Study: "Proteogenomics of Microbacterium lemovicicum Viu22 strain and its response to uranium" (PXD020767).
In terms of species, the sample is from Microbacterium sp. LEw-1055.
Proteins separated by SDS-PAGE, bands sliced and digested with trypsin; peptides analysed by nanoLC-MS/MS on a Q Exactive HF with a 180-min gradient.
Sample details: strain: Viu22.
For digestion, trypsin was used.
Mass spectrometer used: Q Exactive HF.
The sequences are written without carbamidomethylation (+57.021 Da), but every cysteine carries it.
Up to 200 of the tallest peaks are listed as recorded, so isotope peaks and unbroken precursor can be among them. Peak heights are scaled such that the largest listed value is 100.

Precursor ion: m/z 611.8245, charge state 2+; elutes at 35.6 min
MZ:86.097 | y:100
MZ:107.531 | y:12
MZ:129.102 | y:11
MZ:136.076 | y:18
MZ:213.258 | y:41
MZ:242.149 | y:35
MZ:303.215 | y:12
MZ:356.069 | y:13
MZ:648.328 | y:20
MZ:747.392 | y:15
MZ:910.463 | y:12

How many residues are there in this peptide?
A total of 11 residues.

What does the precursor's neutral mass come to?
1221.634 Da, the result of (m/z minus 1.00728) times 2.

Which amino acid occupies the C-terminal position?
Lysine, symbol K.

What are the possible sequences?
AGLAYVTEDRK
Estimated confidence: near certain, 99%
Also possible: none

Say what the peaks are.
86.097 imm L/I | 242.149 b3 | 648.328 y5 | 136.076 imm Y | 747.392 y6 | 303.215 y2 | 910.463 y7 | 129.102 y1-H2O